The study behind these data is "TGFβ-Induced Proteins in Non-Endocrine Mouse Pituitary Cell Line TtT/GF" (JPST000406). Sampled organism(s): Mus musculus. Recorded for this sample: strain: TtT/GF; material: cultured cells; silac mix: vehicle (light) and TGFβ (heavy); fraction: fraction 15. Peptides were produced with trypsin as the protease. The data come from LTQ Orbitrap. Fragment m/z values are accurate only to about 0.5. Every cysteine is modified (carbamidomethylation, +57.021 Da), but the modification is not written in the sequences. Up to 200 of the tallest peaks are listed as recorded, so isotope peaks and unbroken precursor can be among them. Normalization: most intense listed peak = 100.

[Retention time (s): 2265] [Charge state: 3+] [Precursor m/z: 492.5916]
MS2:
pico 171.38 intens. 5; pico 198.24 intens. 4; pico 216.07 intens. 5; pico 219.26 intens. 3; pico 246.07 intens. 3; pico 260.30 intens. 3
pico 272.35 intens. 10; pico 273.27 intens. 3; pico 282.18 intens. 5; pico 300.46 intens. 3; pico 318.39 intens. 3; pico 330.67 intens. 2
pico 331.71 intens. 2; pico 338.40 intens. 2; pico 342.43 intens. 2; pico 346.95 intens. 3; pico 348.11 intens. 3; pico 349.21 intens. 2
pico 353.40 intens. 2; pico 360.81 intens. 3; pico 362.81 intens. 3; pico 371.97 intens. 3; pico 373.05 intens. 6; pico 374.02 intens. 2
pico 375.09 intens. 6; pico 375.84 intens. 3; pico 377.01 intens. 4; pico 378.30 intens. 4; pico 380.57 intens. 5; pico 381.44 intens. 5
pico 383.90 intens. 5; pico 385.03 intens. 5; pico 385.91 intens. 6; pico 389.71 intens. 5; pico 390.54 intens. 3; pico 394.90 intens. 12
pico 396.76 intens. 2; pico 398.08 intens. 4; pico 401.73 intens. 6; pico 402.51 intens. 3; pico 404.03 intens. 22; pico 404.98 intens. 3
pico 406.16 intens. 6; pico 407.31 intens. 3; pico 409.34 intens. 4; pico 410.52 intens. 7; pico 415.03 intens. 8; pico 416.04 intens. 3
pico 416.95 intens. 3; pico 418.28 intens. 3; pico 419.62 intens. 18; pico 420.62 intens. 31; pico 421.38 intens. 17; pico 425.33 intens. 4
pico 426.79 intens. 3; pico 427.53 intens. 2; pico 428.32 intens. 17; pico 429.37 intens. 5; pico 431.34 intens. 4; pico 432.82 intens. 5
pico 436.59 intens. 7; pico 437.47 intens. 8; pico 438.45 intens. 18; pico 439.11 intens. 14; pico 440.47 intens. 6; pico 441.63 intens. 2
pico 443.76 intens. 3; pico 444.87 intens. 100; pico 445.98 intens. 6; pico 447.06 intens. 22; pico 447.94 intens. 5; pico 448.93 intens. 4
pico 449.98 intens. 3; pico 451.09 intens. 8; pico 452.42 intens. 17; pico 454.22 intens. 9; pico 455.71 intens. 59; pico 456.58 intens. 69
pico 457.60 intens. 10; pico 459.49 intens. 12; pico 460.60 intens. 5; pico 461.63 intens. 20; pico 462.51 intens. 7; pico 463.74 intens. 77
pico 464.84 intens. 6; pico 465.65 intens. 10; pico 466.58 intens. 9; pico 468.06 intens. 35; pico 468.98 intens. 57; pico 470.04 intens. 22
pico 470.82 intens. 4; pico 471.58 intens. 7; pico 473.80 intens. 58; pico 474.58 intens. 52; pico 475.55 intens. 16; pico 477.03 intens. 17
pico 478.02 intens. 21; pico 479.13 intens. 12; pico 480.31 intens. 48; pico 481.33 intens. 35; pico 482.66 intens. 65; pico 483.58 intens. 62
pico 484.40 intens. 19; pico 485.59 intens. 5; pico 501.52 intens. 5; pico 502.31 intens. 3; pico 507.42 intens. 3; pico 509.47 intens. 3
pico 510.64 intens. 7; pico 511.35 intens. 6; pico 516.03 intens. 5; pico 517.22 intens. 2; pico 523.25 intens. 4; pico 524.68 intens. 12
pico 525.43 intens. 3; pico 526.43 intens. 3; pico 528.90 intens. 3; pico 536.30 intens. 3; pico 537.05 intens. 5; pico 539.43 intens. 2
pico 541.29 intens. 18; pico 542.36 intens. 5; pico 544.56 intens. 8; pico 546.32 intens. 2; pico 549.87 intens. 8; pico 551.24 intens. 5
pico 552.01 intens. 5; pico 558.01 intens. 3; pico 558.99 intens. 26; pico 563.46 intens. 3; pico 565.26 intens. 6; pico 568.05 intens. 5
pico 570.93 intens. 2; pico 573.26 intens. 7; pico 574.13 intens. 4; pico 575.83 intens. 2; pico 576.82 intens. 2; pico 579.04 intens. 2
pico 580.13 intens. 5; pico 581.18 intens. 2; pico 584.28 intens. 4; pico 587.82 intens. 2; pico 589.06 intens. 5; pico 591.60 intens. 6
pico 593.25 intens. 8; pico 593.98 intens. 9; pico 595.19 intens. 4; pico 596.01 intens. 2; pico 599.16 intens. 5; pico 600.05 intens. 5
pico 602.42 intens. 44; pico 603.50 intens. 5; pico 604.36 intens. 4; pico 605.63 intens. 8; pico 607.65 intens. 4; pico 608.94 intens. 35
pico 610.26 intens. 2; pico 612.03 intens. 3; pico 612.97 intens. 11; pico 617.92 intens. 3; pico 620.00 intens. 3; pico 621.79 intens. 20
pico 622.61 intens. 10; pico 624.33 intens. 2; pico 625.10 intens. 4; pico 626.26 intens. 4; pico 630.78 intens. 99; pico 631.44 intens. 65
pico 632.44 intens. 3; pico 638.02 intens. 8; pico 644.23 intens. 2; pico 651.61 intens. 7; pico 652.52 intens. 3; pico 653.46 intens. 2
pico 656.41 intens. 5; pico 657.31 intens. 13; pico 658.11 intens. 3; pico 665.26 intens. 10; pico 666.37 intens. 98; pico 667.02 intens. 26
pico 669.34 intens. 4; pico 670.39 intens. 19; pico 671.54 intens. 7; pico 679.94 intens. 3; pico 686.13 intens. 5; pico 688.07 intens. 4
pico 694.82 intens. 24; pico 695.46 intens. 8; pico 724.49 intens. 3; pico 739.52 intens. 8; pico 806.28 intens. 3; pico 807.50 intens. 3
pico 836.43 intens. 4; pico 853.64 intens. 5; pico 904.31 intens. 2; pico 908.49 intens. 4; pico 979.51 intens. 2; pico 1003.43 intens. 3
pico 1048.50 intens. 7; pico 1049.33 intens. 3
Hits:
- SGAGSHATHELPAIK [firm]
Modifications: none; Chemical formula: C63H102N20O21; Theoretical neutral mass: 1474.7528 Da; Intensity explained: 31%; Backbone bonds with an ion: 13 of 14; Protein: Unconventional prefoldin RPB5 interactor (Uri1, Q3TLD5); Taxon: Mus musculus; Precursor neutral mass: 1474.753 Da
Peaks accounted for: 444.87 y13^3, 630.78 y12^2, 666.37 y13^2, 463.74 y14^3, 602.42 y11^2, 608.94 b13^2, 468.06 b10^2, 558.99 y10^2, 694.82 y14^2, 404.03 b9^2 or y7^2, 670.39 y6, 541.29 y5, 428.32 y4, 459.49 b10-H2O^2, 524.68 b11^2, 394.90 b9-H2O^2, 665.26 b14^2, 671.54 y6 M+1, 1048.50 b11, 429.37 y4 M+1, 216.07 b3, 542.36 y5 M+1, 908.49 y8, 669.34 b8, 807.50 y7, 1049.33 b11 M+1, 979.51 y9